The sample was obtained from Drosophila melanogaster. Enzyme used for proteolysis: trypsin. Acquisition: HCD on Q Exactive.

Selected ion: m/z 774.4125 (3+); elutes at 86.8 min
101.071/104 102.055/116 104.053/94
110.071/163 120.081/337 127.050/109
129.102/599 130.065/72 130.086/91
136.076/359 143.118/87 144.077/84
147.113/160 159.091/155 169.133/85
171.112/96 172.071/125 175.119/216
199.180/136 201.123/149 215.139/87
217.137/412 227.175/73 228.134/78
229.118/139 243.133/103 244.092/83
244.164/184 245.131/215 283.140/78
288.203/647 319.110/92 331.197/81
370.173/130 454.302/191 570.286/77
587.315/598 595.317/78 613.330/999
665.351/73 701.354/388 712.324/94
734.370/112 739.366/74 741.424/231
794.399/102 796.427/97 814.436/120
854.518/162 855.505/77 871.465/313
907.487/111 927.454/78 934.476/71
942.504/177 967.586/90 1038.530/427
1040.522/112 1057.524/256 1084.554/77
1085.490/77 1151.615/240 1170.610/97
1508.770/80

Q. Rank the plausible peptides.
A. MLLELTHEAIIDAGLNPSDLR (high)

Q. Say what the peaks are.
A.
  288.203 y2
  587.315 y5
  1038.530 b9
  217.137 a2
  701.354 y6
  871.465 y8
  1057.524 y10
  1151.615 b10
  175.119 y1
  245.131 b2
  942.504 y9
  110.071 imm H
  201.123 internal ID-CO
  229.118 internal ID
  199.180 internal LL-CO
  814.436 y7
  102.055 imm E
  907.487 b17-H2O(2+)
  243.133 internal LE
  796.427 y7-H2O
  1170.610 y11
  171.112 internal GL
  104.053 imm M
  143.118 internal GL-CO
  215.139 internal LT
  244.092 internal DAG
  228.134 internal LN
  570.286 y5-NH3
  227.175 internal LL

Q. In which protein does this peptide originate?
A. Fatty acid synthase (FASN1, B7Z001), residues 221 to 241; number of other genes with the same peptide: 1.

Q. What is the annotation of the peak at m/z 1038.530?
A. The ion at m/z 1038.530 is b9, corresponding to the first 9 residues (MLLELTHEA), charge 1+.

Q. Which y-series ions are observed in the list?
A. y1, y2, y5, y6, y7, y8, y9, y10 and y11.